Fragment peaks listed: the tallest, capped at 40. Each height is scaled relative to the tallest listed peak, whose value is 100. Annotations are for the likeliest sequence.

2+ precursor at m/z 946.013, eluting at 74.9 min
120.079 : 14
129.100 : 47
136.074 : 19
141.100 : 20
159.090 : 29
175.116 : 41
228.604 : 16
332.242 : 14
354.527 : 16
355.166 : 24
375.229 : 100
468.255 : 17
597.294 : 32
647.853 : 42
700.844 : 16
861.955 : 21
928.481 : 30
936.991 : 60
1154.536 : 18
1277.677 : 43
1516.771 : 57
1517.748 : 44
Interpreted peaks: 141.100 = a_2; 159.090 = imm(W); 175.116 = y_1; 355.166 = b_3; 375.229 = y_3; 468.255 = b_4; 597.294 = b_5; 647.853 = y_12 2+; 861.955 = y_15 2+; 928.481 = y_9; 936.991 = precursor-H2O 2+; 1277.677 = y_12-NH3; 1516.771 = b_14
Peptide call: APWLEPLRGPNGLDLSR [fairly high]
PTMs: none; Monoisotopic mass: 1890.0112 Da; Bond coverage: 7 of 16; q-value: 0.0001; Protein: Photosystem II CP43 reaction center protein (psbC, P56778); Location: 363-379; Residues the ladder does not order: A1-P2, P6-R8, G9-D14, L15-S16

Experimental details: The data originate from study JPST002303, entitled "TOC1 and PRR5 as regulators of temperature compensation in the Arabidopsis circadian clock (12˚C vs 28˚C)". Sampled organism(s): Arabidopsis thaliana. Peptides were produced with trypsin as the protease. The peptide ions were fragmented by HCD; the mass spectrometer was Orbitrap Exploris 480.